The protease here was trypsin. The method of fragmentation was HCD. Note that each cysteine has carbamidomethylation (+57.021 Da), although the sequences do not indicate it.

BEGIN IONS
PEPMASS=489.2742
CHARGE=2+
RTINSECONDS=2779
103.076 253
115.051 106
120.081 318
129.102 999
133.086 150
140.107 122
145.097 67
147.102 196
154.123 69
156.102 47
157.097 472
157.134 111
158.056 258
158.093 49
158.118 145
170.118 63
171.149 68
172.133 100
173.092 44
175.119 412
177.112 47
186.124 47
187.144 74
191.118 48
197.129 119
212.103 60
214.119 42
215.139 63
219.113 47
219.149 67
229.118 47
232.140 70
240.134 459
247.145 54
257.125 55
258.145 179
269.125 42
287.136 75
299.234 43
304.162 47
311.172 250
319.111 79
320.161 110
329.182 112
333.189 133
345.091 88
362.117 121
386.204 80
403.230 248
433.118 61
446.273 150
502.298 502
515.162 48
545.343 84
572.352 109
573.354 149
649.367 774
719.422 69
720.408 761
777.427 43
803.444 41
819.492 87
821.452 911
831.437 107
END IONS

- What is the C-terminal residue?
  R, that is, arginine.

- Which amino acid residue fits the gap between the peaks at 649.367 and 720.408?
  gap=71.041; residue=alanine (A); residue mass=71.037

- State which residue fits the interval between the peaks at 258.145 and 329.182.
  With a residue mass of 71.037, alanine (A) matches the gap of 71.037.

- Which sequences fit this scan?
  [+43.0058]-ITAFVVER (prob. 0.90)

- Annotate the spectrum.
  y1 175.119 | y2 304.162 | y3 403.230 | y4 502.298 | y5 649.367 | y6 720.408 | y7 821.452 | b1 157.097 | b2 258.145 | b3 329.182 | y1-17 158.093 | y2-17 287.136 | y3-17 386.204 | b2-18 240.134 | b3-18 311.172 | a1 129.102 | int. TA-28 145.097 | int. TA 173.092 | int. AF-28 191.118 | int. AF 219.113 | int. FV-28 219.149 | int. VE 229.118 | int. FV 247.145 | int. TAF 320.161 | F immonium 120.081

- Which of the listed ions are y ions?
  y1, y2, y3, y4, y5, y6 and y7.

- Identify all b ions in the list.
  b1, b2 and b3.